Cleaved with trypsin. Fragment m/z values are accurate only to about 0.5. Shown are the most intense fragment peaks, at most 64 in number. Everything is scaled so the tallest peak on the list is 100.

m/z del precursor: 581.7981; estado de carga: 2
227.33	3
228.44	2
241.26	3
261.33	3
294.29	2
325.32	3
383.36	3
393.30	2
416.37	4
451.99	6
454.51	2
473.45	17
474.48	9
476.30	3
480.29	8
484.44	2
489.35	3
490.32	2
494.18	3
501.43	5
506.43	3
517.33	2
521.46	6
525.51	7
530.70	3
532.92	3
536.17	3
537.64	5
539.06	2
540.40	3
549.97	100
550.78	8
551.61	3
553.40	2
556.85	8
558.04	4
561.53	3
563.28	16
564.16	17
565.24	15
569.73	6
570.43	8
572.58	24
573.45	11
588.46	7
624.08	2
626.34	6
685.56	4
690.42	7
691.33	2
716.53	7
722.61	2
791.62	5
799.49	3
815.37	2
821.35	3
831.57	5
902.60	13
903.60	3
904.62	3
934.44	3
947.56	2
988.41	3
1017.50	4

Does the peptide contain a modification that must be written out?
Modified: yes (oxidation on M2).

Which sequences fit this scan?
IM[Oxidation]ADKDGGIAR
Assignment confidence: secure

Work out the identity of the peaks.
416.37 y4; 473.45 y5; 588.46 y6; 716.53 y7; 831.57 y8; 902.60 y9; 261.33 b2; 690.42 b6; 570.43 y6-18; 572.58 precursor-18^2+; 691.33 b6 isotope; 903.60 y9 isotope